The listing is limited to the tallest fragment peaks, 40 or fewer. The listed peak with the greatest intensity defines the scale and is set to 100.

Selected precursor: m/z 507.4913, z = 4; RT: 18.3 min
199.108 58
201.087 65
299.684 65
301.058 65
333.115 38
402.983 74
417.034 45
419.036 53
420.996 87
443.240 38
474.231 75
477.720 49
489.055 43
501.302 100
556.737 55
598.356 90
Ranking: {"TPSPKEEDEEAESPPEKK": 0.60}
Observed mass: 2025.936 Da
Ions assigned:
501.302  y4
598.356  y5
299.684  y5++
443.240  y8++
199.108  b2

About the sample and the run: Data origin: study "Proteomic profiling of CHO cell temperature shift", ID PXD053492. organism=Cricetulus griseus. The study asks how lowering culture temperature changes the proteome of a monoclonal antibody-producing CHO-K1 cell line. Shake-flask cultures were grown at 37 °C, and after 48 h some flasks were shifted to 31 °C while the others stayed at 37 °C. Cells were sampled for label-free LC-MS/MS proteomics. Conditions of this sample: strain: CHO-K1 (monoclonal antibody producing); material: cells; medium: SFM-II; treatment: 37 °C (no shift). Protease: trypsin. Recorded with HCD fragmentation (instrument: Orbitrap Eclipse).